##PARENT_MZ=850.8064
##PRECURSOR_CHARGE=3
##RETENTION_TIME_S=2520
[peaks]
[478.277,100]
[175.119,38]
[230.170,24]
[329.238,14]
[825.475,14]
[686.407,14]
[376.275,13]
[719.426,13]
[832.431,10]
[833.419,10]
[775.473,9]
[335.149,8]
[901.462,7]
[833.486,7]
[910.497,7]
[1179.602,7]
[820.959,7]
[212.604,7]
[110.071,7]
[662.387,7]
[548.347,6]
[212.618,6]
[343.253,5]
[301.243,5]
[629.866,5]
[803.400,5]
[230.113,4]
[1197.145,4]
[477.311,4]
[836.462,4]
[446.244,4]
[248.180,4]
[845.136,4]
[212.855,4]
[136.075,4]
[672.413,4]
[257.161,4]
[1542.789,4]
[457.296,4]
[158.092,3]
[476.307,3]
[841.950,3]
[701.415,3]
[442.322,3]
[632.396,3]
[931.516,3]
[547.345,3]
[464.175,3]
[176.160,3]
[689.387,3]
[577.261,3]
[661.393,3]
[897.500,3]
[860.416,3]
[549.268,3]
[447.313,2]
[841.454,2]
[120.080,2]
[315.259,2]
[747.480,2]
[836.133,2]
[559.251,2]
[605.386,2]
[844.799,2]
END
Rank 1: (+229.16)-VQMTPDK(+229.16)LPGDITGTSIYR
Estimated confidence: 90%
Alternative assignments: -
Chemical formula: C107[13C]8H190N26[15N]2O34S | Theoretical neutral mass: 2549.3929 Da | Error: +1.7 ppm | Explained intensity: 35% | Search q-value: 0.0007 | Precursor neutral mass: 2549.397 Da
Identified fragments: 136.075 imm. Y | 158.092 y1-17 | 175.119 y1 | 230.170 tag ion | 301.243 a1 | 329.238 b1 | 457.296 b2 | 629.866 b7^2+ | 661.393 a4 | 686.407 b8^2+ | 689.387 b4 | 820.959 b11^2+ | 825.475 y13^2+ | 844.799 p-18^3+ | 845.136 p-17^3+ | 901.462 b6 | 910.497 y8 | 931.516 y15^2+ | 1179.602 y11

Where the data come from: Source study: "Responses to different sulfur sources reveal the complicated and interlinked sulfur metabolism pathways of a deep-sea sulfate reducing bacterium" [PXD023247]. The origin of the sample is Oceanidesulfovibrio marinus. Conditions of this sample: run type: fraction series; strain: CS1; material: cells. Digest: trypsin. MS/MS on Q Exactive Plus, fragmentation by HCD.